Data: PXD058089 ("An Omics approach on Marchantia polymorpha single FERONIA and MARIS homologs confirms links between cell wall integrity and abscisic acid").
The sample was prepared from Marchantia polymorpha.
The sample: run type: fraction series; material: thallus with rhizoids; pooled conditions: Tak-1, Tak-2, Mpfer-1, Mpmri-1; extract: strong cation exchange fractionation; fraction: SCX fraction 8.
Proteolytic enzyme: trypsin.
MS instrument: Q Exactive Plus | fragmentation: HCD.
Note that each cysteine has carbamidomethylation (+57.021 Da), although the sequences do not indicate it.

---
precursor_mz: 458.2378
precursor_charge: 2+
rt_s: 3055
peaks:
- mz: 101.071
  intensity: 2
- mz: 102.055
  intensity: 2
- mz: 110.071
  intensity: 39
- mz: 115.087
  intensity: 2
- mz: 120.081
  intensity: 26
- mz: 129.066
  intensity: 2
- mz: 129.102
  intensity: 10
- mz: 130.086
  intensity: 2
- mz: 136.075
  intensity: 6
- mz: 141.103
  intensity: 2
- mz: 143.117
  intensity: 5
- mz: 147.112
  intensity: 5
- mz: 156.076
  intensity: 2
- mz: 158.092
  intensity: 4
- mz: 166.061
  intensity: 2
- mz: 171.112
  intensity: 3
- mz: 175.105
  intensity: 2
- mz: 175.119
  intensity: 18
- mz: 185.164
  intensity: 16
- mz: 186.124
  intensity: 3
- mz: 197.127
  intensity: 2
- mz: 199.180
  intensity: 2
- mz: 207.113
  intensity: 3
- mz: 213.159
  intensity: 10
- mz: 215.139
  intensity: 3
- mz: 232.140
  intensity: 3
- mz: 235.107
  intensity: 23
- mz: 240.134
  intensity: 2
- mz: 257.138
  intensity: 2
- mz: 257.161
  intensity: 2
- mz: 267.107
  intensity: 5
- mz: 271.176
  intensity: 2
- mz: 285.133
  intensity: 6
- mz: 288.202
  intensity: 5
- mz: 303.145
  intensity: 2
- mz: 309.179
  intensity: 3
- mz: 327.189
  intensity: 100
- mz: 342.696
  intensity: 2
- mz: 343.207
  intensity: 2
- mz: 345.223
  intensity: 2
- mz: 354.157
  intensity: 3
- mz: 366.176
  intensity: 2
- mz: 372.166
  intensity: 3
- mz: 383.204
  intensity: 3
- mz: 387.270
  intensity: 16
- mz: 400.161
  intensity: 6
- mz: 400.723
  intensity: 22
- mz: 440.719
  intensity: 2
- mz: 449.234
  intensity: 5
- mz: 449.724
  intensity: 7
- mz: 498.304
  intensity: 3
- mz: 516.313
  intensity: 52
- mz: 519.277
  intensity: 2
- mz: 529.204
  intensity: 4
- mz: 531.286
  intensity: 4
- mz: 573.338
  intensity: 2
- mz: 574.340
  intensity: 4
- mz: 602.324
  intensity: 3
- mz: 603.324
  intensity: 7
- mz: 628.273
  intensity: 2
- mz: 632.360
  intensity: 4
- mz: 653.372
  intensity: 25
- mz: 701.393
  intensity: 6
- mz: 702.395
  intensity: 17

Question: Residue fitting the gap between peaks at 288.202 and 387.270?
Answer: The step is 99.068; valine (V) has residue mass 99.068 and matches it.

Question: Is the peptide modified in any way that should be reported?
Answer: Yes. The peptide carries the following: deamidation on N1.

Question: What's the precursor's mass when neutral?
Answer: Using (m/z − 1.00728) × 2, the mass is 914.461 Da.

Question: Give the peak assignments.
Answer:
| m/z | ion |
|---|---|
| 102.055 | immonium E |
| 110.071 | immonium H |
| 120.081 | immonium F |
| 158.092 | y1-NH3 |
| 175.119 | y1 |
| 185.164 | VL-CO internal |
| 213.159 | VL internal |
| 235.107 | a2 |
| 257.138 | FH-CO internal |
| 267.107 | HE internal |
| 271.176 | y2-NH3 |
| 285.133 | FH internal |
| 288.202 | y2 |
| 327.189 | y5(2+) |
| 366.176 | HEV internal |
| 372.166 | a3 |
| 387.270 | y3 |
| 400.161 | b3 |
| 400.723 | y6(2+) |
| 449.234 | precursor-H2O(2+) |
| 449.724 | precursor-NH3(2+) |
| 498.304 | y4-H2O |
| 516.313 | y4 |
| 529.204 | b4 |
| 628.273 | b5 |
| 653.372 | y5 |

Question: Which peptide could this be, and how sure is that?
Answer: N(+0.98)FHEVLR [0.99]

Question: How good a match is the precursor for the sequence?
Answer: The deviation from the calculated m/z of 458.2378 is 0.0 ppm.

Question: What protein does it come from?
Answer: Peroxiredoxin (AXG93_903s1190, A0A176VZA8), residues 188 to 194.

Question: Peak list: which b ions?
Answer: b3, b4 and b5.